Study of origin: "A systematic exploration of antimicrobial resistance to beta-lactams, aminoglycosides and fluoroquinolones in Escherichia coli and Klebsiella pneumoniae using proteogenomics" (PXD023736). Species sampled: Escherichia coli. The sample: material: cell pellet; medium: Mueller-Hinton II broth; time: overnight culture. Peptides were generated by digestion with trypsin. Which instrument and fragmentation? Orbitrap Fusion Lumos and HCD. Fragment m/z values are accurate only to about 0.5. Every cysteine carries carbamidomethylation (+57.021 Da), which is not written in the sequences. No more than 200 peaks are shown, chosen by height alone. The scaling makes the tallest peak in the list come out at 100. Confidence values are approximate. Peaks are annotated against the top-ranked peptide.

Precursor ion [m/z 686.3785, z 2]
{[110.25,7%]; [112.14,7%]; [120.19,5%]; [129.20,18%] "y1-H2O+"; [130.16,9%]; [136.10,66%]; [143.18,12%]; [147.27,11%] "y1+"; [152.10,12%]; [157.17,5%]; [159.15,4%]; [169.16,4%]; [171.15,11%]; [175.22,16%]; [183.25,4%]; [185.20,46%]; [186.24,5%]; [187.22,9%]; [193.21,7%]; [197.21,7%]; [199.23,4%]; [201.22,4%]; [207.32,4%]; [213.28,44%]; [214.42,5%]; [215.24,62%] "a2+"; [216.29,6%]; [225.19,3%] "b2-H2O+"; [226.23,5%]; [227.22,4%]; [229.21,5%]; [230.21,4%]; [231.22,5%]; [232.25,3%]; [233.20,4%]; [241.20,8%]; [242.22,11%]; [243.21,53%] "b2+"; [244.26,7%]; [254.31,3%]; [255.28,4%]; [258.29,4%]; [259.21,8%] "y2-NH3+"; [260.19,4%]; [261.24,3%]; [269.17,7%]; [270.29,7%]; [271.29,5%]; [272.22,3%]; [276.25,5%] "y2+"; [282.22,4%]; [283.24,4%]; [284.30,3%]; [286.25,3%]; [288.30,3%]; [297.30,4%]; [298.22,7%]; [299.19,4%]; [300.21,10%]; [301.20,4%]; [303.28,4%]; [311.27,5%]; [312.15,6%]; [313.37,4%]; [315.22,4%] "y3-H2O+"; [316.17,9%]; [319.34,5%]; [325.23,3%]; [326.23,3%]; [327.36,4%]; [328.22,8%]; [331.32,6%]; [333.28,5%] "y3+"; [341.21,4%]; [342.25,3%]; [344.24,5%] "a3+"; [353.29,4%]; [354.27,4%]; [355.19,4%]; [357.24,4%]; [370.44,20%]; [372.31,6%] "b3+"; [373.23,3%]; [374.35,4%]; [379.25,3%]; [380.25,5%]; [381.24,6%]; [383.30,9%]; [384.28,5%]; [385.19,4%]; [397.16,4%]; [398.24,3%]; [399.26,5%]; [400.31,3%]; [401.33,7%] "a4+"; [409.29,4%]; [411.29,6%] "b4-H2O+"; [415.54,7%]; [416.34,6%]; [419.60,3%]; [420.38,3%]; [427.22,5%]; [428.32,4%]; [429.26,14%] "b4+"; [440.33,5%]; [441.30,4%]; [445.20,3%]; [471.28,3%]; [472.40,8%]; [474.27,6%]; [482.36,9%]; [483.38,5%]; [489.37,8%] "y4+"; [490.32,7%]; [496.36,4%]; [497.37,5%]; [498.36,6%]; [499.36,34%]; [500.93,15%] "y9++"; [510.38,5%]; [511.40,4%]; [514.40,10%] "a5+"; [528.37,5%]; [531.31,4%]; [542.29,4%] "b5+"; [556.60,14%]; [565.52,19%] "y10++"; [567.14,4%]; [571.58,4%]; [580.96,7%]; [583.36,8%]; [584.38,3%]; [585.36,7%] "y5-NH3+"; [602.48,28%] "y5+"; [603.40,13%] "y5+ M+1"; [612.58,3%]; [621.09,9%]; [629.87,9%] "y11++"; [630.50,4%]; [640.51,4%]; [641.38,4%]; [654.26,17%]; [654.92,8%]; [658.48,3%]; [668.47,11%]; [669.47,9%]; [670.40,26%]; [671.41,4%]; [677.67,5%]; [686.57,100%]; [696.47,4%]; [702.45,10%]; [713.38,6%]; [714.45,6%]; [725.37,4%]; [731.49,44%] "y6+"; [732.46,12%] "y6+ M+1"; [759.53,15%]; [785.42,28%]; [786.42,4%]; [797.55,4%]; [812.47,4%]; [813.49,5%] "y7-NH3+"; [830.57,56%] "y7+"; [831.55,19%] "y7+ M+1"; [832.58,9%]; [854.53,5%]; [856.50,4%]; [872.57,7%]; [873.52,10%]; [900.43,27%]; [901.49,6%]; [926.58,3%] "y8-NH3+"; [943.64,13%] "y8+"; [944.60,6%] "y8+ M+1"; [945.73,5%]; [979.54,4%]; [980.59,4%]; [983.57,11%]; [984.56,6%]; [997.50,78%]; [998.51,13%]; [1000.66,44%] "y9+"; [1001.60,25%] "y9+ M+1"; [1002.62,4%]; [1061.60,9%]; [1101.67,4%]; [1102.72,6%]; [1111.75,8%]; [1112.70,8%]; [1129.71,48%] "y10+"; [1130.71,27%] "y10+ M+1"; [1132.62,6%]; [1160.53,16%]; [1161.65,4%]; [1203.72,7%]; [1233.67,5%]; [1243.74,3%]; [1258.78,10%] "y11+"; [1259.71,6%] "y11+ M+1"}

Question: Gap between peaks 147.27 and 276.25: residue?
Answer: The interval measures 128.98 and matches glutamate (E), residue mass 129.04.

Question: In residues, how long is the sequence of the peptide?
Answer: 12 residues.

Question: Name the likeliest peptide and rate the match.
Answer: {"LEEGLVELRGEK": "near certain"}

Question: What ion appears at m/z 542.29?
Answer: The peak at m/z 542.29 is the ion b5+, which here means the first 5 residues (LEEGL), charge 1+.